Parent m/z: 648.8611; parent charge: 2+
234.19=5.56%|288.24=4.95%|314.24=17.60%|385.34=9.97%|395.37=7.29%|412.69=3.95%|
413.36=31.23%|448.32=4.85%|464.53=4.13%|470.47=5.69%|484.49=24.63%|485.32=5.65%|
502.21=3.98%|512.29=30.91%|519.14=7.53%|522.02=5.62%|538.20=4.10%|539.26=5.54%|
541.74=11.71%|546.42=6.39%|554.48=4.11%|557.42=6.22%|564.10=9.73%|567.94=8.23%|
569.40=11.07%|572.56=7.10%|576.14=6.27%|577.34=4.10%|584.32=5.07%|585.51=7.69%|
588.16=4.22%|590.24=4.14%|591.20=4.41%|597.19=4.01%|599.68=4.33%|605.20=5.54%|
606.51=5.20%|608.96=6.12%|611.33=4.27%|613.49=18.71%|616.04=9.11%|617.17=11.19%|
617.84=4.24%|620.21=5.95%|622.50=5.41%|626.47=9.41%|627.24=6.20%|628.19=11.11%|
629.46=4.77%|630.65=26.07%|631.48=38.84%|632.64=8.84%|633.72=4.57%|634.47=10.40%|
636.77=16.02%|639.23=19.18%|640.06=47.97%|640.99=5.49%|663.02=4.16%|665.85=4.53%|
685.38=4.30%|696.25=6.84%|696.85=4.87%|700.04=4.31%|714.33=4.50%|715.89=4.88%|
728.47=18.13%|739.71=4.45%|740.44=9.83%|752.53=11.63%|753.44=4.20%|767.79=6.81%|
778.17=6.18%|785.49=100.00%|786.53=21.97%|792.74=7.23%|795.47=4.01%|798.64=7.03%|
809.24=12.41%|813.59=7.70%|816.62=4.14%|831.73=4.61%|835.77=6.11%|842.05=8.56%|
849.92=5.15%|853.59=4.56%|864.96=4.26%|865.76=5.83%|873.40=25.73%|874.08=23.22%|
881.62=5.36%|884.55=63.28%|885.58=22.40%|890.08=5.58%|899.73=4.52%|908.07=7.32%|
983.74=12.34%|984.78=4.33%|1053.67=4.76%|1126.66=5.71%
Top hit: VDVVVGDEPVLR (very high)
Share of listed intensity explained: 44%; Species: Clostridioides difficile; Measured neutral mass: 1295.708 Da
Matched peaks: {"y7": 785.49, "y8": 884.55, "precursor-18^2+": 640.06, "b4": 413.36, "b5": 512.29, "y4": 484.49, "y8 M+1": 885.58, "y7 M+1": 786.53, "y5": 613.49, "y6": 728.47, "b3": 314.24, "y9": 983.74, "b6": 569.40, "a4": 385.34, "b8": 813.59, "b4-18": 395.37, "y4 M+1": 485.32, "y2": 288.24, "y9 M+1": 984.78, "b8-18": 795.47}

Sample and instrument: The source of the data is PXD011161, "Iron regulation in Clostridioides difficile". Species sampled: Clostridioides difficile 050-P50-2011. enzyme=trypsin. The instrument in this experiment was LTQ Orbitrap Elite; ions were fragmented by CID. Fragments were measured at unit resolution, so match them within 0.5 m/z.